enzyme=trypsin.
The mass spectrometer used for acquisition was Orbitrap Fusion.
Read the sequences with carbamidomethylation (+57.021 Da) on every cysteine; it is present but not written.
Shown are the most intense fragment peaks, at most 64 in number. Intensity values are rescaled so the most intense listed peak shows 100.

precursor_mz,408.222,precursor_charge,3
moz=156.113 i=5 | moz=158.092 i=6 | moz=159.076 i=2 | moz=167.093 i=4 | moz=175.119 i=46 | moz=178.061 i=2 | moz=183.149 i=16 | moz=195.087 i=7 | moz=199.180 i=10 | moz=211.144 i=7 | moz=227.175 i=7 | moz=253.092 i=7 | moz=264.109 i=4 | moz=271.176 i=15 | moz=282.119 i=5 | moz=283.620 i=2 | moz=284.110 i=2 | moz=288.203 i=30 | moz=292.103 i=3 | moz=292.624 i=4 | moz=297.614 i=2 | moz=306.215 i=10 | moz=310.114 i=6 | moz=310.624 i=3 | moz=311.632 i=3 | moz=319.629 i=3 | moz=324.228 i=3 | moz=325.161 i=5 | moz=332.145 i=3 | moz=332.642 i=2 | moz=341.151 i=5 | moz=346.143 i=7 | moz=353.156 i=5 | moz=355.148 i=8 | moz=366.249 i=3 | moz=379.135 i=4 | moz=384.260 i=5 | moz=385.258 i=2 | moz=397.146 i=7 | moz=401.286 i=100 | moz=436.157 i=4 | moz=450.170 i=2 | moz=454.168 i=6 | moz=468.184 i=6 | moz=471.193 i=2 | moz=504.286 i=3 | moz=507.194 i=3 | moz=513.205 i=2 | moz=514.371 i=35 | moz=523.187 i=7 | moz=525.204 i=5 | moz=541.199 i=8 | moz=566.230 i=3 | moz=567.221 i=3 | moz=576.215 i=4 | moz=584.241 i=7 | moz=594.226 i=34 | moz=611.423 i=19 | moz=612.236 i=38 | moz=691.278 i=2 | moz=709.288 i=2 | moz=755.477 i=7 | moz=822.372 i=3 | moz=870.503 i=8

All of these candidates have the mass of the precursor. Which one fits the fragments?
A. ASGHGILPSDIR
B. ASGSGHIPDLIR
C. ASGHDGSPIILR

Final answer: C, ASGHDGSPIILR. In terms of matched b and y ions, the counts are 6 for A, 6 for B and 17 for C.

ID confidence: 99%
Fragment matches: 175.119 y1, 288.203 y2, 401.286 y3, 514.371 y4, 611.423 y5, 306.215 y5++, 755.477 y7, 870.503 y8, 504.286 y9++, 159.076 b2, 353.156 b4, 468.184 b5, 525.204 b6, 612.236 b7, 709.288 b8, 355.148 b8++, 822.372 b9, 158.092 y1-NH3, 271.176 y2-NH3, 384.260 y3-NH3, 450.170 b5-H2O, 507.194 b6-H2O, 594.226 b7-H2O, 297.614 b7-H2O++, 691.278 b8-H2O, 346.143 b8-H2O++, 325.161 a4, 584.241 a7, 167.093 int GH-CO, 183.149 int PI-CO, 195.087 int GH, 199.180 int II-CO, 211.144 int PI, 227.175 int II, 253.092 int HD, 264.109 int SGH-H2O, 282.119 int SGH, 310.114 int GHD, 324.228 int PII, 397.146 int SGHD